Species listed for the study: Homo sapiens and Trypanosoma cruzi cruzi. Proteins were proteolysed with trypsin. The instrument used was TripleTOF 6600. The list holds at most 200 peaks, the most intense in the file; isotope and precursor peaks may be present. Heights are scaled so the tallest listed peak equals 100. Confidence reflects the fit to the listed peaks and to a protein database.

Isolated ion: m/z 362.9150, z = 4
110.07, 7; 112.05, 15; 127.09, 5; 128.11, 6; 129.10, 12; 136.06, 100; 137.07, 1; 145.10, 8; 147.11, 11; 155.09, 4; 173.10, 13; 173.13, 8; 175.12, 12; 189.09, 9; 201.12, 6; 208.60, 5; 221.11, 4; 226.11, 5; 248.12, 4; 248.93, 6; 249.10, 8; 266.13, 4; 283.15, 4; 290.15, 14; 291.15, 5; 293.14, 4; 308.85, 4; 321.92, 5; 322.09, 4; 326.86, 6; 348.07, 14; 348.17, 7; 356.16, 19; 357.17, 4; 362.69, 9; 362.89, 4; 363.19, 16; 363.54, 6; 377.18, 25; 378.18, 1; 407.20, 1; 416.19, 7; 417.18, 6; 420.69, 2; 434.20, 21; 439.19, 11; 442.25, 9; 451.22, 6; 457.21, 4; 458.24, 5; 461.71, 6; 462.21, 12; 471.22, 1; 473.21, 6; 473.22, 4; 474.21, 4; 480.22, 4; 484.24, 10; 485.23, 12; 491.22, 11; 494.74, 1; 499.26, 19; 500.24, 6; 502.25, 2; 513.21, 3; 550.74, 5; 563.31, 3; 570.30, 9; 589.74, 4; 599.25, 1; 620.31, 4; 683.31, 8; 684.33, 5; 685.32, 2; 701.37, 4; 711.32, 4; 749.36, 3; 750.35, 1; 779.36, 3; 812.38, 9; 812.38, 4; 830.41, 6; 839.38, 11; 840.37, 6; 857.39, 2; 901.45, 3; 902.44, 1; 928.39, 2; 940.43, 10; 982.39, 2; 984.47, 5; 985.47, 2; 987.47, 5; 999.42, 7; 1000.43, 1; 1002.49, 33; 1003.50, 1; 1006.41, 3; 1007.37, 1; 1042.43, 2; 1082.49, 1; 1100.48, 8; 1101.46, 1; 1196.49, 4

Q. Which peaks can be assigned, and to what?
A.
- 175.12: y1 +R
- 290.15: y2 +D
- 377.18: y3 +S
- 189.09: y3 2+
- 434.20: y4 +G
- 491.22: y5 +G
- 474.21: y9 2+
- 502.25: b4
- 857.39: b7 +PEE
- 416.19: y4-H2O
- 208.60: y4-H2O 2+
- 473.21: y5-H2O
- 248.12: b2-H2O
- 249.10: b2-NH3
- 484.24: b4-H2O
- 485.23: b4-NH3
- 711.32: b6-NH3
- 356.16: b6-NH3 2+
- 839.38: b7-H2O
- 840.37: b7-NH3
- 420.69: b7-NH3 2+
- 940.43: b8-H2O
- 471.22: b8-NH3 2+
- 110.07: immonium H
- 291.15: y2 M+1
- 378.18: y3 M+1

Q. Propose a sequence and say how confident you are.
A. QHVHPEETGGSDR 90%